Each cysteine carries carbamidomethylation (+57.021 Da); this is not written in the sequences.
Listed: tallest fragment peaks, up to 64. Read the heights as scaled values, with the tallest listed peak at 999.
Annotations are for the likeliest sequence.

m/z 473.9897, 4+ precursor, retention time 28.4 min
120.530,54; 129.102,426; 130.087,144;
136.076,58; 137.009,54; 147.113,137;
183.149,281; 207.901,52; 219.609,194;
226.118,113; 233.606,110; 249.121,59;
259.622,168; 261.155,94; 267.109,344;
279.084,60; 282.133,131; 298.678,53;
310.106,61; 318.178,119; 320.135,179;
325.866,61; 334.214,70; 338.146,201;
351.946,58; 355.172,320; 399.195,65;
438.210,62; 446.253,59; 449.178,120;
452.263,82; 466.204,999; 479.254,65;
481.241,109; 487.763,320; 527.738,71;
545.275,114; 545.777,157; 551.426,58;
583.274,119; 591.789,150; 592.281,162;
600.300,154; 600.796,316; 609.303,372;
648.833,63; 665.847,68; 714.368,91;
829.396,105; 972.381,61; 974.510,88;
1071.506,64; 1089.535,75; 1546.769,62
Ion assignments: 147.113 = y1; 261.155 = y2; 318.178 = y3; 481.241 = y4; 974.510 = y8; 487.763 = y8++; 1089.535 = y9; 545.275 = y9++; 609.303 = y10++; 665.847 = y11++; 714.368 = y12++; 267.109 = b2; 338.146 = b3; 466.204 = b4; 233.606 = b4++; 282.133 = b5++; 129.102 = y1-H2O; 130.087 = y1-NH3; 479.254 = y8-NH3++; 600.300 = y10-H2O++; 600.796 = y10-NH3++; 320.135 = b3-H2O; 449.178 = b4-NH3; 438.210 = a4; 226.118 = int QP; 136.076 = imm. Y
Peptide candidates:
1) HEAQPIQDHRSIYGNK, high
Modifications: none
Calculated monoisotopic mass: 1891.9289 Da
Mass error: +0.4 ppm
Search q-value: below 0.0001
Protein's organism: Trichoplusia ni

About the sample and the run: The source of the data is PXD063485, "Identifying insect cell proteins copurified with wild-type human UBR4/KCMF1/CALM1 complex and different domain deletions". The material is from Trichoplusia ni. The sample: strain: High Five cells; material: purified recombinant human UBR4/KCMF1/CALM1 complex with copurified insect proteins; extract: HisTrap affinity and size-exclusion purification. The digest was prepared with trypsin. MS2 spectra: HCD, acquired on Orbitrap Exploris 480.